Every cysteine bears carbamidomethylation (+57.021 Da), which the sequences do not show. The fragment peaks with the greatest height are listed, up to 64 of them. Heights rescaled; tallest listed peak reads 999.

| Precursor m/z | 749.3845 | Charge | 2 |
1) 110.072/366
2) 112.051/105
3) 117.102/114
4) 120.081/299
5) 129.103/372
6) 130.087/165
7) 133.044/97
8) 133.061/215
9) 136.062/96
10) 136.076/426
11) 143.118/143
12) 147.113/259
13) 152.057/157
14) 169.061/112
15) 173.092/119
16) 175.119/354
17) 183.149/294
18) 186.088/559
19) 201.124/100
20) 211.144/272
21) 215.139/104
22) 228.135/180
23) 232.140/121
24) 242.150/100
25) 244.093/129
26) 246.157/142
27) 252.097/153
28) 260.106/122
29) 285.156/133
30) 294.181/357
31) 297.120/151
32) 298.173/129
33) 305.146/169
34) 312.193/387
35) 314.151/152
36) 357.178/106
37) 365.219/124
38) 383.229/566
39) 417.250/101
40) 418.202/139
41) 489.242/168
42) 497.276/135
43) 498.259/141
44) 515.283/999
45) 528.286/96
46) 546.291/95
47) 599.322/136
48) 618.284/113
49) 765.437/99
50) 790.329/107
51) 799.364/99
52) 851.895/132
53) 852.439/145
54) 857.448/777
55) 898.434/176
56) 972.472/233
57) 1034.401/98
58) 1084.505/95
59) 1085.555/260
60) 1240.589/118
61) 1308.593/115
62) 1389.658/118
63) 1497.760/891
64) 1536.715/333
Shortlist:
1. GQVQLDPQTLQDR: 0.99
Elemental formula: C62H104N20O23; Precursor mass error: -2.6 ppm; Share of listed intensity explained: 25%; Cleavages seen: 7 of 12; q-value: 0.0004; Residues whose order the peaks leave open: G1-Q2, P7-L10, Q11-D12
Assignments: b2-NH3 (169.061) | y1 (175.119) | b2 (186.088) | b3 (285.156) | y3 (418.202) | y7 (857.448) | y8 (972.472) | y9 (1085.555) | precursor (1497.760)

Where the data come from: Sample organism: Mus musculus. Sample conditions: strain: NOD; material: pancreatic islets. Proteolysis: trypsin. Mass spectrometer used: timsTOF. Charge deconvolution was applied to those fragments whose charge was readable.